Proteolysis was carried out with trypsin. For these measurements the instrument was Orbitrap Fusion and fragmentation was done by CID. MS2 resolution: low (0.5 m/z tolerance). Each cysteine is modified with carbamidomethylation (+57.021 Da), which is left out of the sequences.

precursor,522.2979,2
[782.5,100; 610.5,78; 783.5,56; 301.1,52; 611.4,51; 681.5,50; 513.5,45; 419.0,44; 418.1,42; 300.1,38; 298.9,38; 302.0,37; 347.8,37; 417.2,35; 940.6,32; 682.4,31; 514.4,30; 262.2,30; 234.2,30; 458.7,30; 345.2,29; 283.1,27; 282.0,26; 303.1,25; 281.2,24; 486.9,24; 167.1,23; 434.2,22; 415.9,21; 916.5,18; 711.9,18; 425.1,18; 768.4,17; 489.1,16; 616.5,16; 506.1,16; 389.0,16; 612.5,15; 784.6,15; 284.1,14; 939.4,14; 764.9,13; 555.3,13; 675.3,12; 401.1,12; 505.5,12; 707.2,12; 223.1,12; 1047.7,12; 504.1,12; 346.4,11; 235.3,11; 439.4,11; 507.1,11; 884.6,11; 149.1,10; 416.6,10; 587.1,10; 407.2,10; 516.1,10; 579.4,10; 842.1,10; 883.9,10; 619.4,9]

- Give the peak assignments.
  m/z 610.5: y6
m/z 681.5: y7 +A
m/z 782.5: y8 +T
m/z 262.2: b2 +NF
m/z 434.2: b4 +TA
m/z 345.2: b3-H2O
m/z 417.2: b4-NH3
m/z 234.2: a2
m/z 783.5: y8 isotope

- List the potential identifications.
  {"NFTAPPVLGK": "high, 99%"}

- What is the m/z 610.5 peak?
  It is y6 at m/z 610.5: the last 6 residues (PPVLGK), charge 1+.

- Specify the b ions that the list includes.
  b2 and b4.